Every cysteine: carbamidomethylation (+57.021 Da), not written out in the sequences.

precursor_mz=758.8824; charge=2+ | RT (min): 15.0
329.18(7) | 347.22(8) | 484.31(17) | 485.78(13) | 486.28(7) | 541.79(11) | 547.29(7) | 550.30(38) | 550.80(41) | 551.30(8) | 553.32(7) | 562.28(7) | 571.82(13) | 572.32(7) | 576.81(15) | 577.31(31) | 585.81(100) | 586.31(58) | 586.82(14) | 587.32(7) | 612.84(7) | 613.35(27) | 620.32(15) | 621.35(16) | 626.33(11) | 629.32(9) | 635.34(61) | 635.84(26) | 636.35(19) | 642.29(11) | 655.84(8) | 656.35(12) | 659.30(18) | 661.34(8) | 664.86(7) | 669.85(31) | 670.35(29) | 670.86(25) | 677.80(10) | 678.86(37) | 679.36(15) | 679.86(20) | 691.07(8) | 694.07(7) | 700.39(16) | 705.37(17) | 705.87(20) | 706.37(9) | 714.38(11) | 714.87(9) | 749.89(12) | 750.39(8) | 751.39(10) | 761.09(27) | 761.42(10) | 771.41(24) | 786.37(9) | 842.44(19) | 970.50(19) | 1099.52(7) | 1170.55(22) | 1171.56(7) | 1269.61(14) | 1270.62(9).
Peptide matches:
  KQQVEGTAQEAVSAA (0.99)
Elemental formula: C62H105N19O25
Calculated mass: 1515.7529 Da
Precursor mass error: -1.7 ppm
Share of listed intensity explained: 44%
Bond coverage: 11 of 14
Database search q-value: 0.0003
Organism: Homo sapiens
Observed mass: 1515.750 Da
Specificity: one end was not made by the enzyme
Residues whose order the peaks leave open: K1-V4
Fragment assignments: y4 = 347.22 | y6 = 547.29 | b4 = 484.31 | b5 = 613.35 | b6 = 670.35 | b7 = 771.41 | b8 = 842.44 | b9 = 970.50 | b9++ = 485.78 | b10 = 1099.52 | b10++ = 550.30 | b11 = 1170.55 | b11++ = 585.81 | b12 = 1269.61 | b12++ = 635.34 | b13++ = 678.86 | b14++ = 714.38 | y4-H2O = 329.18 | a6 = 642.29 | precursor-H2O++ = 749.89 | b11 M+1 = 1171.56 | b12 M+1 = 1270.62

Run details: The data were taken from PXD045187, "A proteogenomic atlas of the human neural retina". Sample from Homo sapiens. The digesting enzyme was chymotrypsin. Data were collected on timsTOF Pro 2. The fragment scans are low resolution (about ±0.5 m/z).